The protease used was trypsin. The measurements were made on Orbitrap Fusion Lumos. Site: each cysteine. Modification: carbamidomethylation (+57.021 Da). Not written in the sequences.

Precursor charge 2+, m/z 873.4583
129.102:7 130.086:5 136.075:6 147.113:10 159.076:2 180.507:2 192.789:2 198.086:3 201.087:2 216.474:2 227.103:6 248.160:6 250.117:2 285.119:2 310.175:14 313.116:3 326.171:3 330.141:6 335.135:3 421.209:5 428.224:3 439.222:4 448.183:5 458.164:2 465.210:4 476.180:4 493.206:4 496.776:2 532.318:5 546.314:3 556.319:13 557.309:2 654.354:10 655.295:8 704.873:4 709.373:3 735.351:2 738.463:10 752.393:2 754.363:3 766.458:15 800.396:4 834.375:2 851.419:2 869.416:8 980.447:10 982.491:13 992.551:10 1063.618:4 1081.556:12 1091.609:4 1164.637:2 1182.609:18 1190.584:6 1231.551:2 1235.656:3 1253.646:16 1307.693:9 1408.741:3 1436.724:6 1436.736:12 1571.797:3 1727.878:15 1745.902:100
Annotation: 147.11: y1 +K, 310.18: y2 +Y, 439.22: y3 +E, 655.30: y5 +TD, 754.36: y6 +V, 980.45: y8 +PE, 1190.58: y10 +PL, 428.22: b4, 556.32: b5 +K, 766.46: b7 +PL, 992.55: b9 +PE, 496.78: b9²⁺, 1091.61: b10 +V, 546.31: b10²⁺, 1307.69: b12 +TD, 654.35: b12²⁺, 1436.74: b13 +E, 800.40: b14²⁺ +Y, 129.10: y1-H2O, 130.09: y1-NH3, 421.21: y3-H2O, 1571.80: y14-H2O, 738.46: a7, 1063.62: a10, 1408.74: a13, 1745.90: prec, 326.17: PEV internal, 136.08: immonium Y
Call: RSPSKPLPEVTDEYK
Confidence in the match: high, 99%
PTMs: none
Elemental formula: C77H124N20O26
Monoisotopic mass: 1744.8996 Da
Precursor mass error: +1.4 ppm
Explained intensity: 62%
Observed mass: 1744.902 Da
Order not fixed by the main ion series: R1-S4, P6-L7, P8-E9, T11-D12